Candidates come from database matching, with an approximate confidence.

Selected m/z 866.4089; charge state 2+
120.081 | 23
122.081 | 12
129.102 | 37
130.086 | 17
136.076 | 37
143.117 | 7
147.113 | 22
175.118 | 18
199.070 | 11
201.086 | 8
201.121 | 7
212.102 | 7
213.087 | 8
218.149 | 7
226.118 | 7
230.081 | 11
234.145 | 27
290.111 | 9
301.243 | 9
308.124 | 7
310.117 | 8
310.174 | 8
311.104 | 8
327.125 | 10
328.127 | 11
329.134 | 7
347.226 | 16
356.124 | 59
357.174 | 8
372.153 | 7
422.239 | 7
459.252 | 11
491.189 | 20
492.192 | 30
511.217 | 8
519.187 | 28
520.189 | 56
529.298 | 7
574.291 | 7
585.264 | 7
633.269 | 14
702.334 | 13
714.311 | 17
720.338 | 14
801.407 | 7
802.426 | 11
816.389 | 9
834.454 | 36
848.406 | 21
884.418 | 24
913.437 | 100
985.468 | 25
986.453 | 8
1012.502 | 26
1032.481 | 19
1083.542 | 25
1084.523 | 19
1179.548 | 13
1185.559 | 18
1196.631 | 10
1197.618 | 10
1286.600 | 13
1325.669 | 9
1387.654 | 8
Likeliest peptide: DTQTTTVTGIEM(+31.99)FQK 0.90
Chemical formula: C72H118N18O29S | Theoretical neutral mass: 1730.8033 Da | Matched intensity: 25% | Bond coverage: 9 of 14 | Precursor neutral mass: 1730.803 Da
Peak annotations: 120.081 is imm. F; 129.102 is y1-18; 130.086 is y1-17; 147.113 is y1; 199.070 is b2-18; 327.125 is b3-18; 422.239 is y3; 585.264 is y4; 714.311 is y5; 848.406 is b8; 884.418 is y7; 985.468 is y8; 1084.523 is y9; 1185.559 is y10; 1387.654 is y12

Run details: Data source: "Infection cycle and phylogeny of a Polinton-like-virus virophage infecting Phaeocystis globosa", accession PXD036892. Conditions of this sample: method: Q Exactive HF. The digestion used trypsin. Fragmentation type: HCD.